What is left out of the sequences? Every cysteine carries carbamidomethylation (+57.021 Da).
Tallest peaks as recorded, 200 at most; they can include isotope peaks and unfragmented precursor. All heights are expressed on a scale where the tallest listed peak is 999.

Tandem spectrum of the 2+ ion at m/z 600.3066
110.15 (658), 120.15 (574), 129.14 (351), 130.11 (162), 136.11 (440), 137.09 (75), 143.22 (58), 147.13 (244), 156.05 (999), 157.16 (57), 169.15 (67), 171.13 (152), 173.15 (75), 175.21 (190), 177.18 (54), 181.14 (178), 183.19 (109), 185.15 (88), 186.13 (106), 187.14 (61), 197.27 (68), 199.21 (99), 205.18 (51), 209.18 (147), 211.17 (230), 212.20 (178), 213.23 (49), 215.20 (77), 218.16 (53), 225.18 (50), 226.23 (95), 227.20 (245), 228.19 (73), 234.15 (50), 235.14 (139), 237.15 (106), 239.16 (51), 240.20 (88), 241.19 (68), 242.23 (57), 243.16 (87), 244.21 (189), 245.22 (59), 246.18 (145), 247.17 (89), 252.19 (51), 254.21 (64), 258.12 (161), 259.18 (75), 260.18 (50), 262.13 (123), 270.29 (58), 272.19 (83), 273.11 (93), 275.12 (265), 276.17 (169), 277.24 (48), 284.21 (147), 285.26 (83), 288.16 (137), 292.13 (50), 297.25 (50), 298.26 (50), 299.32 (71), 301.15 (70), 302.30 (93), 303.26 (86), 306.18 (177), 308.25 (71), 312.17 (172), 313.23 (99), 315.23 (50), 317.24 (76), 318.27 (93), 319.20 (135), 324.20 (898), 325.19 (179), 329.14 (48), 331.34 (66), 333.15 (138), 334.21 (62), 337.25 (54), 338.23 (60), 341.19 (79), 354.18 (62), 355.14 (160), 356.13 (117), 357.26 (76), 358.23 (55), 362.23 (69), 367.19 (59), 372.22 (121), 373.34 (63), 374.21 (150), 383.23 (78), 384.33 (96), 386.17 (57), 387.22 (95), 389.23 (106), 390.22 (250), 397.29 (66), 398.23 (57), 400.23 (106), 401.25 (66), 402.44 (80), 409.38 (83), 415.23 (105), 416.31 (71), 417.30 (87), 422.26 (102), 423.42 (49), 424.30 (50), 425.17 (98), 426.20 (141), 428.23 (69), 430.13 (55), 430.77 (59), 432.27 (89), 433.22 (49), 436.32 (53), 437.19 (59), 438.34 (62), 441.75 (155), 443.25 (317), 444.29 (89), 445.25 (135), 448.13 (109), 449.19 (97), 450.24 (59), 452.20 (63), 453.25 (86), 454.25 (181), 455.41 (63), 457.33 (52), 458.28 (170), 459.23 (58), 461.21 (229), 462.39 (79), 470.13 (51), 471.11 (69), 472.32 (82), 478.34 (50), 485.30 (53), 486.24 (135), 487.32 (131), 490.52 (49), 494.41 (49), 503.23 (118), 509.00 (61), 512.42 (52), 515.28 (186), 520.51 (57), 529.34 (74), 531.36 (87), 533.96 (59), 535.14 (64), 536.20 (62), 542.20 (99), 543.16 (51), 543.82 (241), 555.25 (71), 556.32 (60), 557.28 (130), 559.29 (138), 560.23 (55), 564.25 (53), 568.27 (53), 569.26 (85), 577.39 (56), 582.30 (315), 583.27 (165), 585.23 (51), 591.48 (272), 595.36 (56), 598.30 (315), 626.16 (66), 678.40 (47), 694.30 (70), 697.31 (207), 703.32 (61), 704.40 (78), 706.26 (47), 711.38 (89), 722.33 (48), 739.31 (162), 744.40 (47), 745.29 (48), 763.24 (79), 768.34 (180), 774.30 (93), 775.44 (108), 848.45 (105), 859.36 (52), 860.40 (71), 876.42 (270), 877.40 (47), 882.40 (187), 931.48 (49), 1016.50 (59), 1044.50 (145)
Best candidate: LGFNAVHHPAH [99%]
PTMs: none; Elemental formula: C55H78N18O13; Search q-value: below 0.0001
Fragment assignments: Imm-H (110.15) | Imm-F (120.15) | y1 (156.05) | b2 (171.13) | y2 (227.20) | y3-H2O (306.18) | b3 (318.27) | y3 (324.20) | b4-NH3 (415.23) | b4 (432.27) | y8(2+) (441.75) | y4-H2O (443.25) | y4-H2O M+1 (444.29) | y4 (461.21) | y4 M+1 (462.39) | b5-H2O (485.30) | b5-NH3 (486.24) | b5 (503.23) | precursor-H2O(2+) (591.48) | y5 (598.30) | y6 (697.31) | b7-NH3 (722.33) | b7 (739.31) | y7 (768.34) | b8-NH3 (859.36) | b8 (876.42) | b8 M+1 (877.40) | y8 (882.40) | b10 (1044.50)

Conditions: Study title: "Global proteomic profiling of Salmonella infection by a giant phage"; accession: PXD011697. Taxon: Salmonella phage SPN3US. Conditions of this sample: material: cells; medium: M9CA medium with glucose. The peptides come from proteins digested with trypsin. The instrument in this experiment was Orbitrap Fusion Lumos. MS2 resolution: low (0.5 m/z tolerance).